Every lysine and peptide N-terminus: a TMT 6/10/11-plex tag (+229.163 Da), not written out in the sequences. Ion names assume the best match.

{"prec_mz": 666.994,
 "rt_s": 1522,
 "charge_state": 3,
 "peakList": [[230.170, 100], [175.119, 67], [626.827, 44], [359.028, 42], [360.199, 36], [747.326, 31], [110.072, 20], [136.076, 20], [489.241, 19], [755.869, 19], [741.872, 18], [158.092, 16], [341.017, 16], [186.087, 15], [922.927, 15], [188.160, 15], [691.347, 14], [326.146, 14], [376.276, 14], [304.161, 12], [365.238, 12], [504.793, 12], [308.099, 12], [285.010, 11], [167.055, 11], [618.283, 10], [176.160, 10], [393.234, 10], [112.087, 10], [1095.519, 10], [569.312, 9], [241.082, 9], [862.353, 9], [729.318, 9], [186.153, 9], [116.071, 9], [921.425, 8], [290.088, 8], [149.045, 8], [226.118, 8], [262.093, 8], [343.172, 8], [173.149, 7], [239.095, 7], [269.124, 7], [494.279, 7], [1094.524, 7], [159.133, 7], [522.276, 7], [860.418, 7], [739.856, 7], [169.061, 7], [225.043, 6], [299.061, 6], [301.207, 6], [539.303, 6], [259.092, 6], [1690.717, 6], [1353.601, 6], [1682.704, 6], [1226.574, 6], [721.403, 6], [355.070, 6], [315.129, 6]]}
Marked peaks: 175.119 y1 +R; 360.199 y3 +GQ; 489.241 y4 +E; 618.283 y5 +E; 747.326 y6 +E; 862.353 y7 +D; 393.234 b1 +Y; 522.276 b2 +E; 504.793 b4^2+ +KE; 569.312 b5^2+ +E; 626.827 b6^2+ +D; 691.347 b7^2+ +E; 755.869 b8^2+ +E; 158.092 y1-NH3; 343.172 y3-NH3; 729.318 y6-H2O; 365.238 a1; 494.279 a2; 186.087 internal GQ; 241.082 internal EE-H2O; 259.092 internal EE; 315.129 internal EGQ; 112.087 Imm-R-NH3; 136.076 Imm-Y; 230.170 whole tag
Interpretation: YEKEEDEEEGQR (confidence 99%)
PTMs: only the fixed ones
Chemical formula: C78[13C]8H133N19[15N]2O33
Monoisotopic mass: 1997.9584 Da
Matched intensity: 56%
Cleavages seen: 9 of 11
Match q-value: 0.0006
Specificity: one end was not made by the enzyme
Order taken from the database: K3-E4, G10-Q11

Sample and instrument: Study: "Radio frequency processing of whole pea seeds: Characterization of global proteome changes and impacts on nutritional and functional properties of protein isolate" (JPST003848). Sample species: Lathyrus oleraceus subsp. oleraceus. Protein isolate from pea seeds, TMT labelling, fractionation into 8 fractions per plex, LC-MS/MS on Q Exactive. Recorded for this sample: material: seed protein isolate. The enzyme used for digestion was trypsin. Mass spectrometer: Q Exactive. Fragmentation method: HCD.